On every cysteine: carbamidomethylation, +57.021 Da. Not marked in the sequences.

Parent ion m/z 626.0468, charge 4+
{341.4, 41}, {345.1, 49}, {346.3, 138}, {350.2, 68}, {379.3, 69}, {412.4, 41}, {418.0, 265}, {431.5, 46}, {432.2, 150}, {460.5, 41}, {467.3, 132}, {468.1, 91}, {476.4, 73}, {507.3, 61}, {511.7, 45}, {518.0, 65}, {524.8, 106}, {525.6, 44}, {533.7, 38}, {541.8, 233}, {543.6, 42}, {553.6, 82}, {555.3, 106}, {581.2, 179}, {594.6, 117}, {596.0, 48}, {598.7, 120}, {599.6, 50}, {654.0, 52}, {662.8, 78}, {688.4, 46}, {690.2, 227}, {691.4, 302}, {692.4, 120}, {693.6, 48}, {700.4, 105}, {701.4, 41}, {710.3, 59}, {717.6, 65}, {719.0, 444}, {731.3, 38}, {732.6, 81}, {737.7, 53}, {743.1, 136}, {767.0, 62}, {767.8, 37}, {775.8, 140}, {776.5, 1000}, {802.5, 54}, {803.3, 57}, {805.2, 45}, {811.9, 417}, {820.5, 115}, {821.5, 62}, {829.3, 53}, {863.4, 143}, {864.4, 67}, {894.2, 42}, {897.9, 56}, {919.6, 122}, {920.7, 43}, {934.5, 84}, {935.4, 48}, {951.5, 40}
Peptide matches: not identified
Observed mass: 2500.158 Da

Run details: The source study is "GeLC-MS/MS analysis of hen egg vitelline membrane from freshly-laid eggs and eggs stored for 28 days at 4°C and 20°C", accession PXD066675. The sample material stems from Gallus gallus. The study asks how the proteome of the hen egg vitelline membrane changes during 28 days of egg storage at 4 °C and at 20 °C. Membranes from freshly laid eggs and from stored eggs were pooled (six pools of four eggs per condition) and analysed by label-free GeLC-MS/MS in technical triplicate. The protein sample was treated with trypsin for digestion. Instrument = LTQ Orbitrap Velos. Low-resolution MS/MS; allow 0.5 m/z on fragment masses.